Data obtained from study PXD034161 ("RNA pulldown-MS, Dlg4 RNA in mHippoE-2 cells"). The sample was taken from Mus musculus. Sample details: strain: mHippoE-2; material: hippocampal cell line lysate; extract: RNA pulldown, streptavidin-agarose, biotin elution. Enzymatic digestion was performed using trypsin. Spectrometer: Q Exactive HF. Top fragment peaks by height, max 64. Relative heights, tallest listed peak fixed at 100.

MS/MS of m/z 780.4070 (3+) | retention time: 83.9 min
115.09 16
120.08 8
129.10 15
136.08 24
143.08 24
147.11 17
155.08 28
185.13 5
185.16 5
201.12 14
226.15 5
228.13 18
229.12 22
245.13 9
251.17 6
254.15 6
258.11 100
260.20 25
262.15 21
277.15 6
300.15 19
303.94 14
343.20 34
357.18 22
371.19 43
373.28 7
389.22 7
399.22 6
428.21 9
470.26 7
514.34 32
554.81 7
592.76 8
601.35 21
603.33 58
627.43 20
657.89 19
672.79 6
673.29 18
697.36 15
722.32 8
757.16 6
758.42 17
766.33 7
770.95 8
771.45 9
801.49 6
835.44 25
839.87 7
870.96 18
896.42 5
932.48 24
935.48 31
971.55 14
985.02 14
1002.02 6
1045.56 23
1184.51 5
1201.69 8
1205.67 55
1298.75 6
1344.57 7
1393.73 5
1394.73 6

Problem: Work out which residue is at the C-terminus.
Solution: K, lysine.

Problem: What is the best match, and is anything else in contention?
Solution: AADLVEALYGMPHNNQEIILK (secure)

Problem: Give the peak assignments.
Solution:
mz,ion
147.11,y1
260.20,y2
373.28,y3
971.55,y8
554.81,y9++
1205.67,y10
603.33,y10++
1393.73,y12
697.36,y12++
835.44,y14++
870.96,y15++
935.48,y16++
985.02,y17++
143.08,b2
258.11,b3
371.19,b4
470.26,b5
129.10,y1-H2O
115.09,a2
343.20,a4
185.13,AL internal
201.12,DL-CO internal
229.12,DL internal
277.15,LY internal
300.15,ADL internal
399.22,ADLV internal
136.08,imm. Y
1394.73,y12 13C

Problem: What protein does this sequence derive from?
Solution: Transcription factor COE3 (Ebf3, O08791), residues 383 to 403 (other genes whose proteins hold it: 1).

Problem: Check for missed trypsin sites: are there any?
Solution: Missed sites: 0.